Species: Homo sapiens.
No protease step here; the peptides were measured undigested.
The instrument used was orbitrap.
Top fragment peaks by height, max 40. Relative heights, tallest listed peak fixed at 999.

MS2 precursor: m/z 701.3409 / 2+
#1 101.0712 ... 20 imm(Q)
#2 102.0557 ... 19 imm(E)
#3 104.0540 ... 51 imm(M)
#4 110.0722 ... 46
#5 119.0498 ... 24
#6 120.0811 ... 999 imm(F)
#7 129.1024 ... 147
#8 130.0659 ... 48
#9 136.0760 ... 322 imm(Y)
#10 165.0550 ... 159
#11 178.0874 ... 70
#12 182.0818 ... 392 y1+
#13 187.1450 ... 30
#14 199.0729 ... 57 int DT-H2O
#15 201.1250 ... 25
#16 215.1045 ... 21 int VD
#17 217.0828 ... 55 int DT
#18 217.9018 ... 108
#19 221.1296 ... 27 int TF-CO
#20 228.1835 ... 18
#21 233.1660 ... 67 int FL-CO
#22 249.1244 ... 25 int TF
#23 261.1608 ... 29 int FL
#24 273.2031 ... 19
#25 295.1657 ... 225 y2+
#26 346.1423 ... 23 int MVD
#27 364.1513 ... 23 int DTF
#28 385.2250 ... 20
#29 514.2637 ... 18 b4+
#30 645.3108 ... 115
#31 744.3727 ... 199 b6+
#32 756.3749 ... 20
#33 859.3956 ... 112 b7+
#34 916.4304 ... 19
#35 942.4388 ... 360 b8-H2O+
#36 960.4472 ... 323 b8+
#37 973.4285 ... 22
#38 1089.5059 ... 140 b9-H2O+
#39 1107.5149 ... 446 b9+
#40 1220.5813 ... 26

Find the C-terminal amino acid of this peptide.
Tyrosine, written Y.

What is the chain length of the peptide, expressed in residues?
11 residues long.

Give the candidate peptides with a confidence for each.
KQQEMVDTFLY
Probability: 0.99

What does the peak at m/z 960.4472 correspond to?
The annotation at m/z 960.4472 is b8+, which stands for the first 8 residues (KQQEMVDT), charge 1+.